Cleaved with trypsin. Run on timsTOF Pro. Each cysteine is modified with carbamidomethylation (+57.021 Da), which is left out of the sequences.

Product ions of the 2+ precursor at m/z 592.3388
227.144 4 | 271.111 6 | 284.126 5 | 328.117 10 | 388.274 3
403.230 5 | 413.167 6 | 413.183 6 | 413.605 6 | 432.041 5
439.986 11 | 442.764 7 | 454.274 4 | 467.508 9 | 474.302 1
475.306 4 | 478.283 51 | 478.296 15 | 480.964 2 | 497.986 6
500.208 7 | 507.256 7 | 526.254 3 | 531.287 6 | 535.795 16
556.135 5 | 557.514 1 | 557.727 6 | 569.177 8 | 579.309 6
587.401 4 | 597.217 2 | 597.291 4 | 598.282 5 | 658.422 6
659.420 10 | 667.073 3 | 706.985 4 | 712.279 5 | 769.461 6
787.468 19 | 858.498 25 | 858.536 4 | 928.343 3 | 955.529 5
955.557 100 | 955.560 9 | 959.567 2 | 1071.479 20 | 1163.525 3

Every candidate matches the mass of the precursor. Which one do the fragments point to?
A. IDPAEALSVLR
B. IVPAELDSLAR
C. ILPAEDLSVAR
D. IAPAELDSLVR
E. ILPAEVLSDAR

Answer: A

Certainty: 99%
Fragment annotation: 955.557 (y9), 478.283 (y9^2), 858.498 (y8), 787.468 (y7), 535.795 (y10^2), 658.422 (y6), 413.167 (int. DPAE), 769.461 (y7-H2O), 284.126 (int. DPA), 597.291 (b6), 526.254 (b5), 474.302 (y4)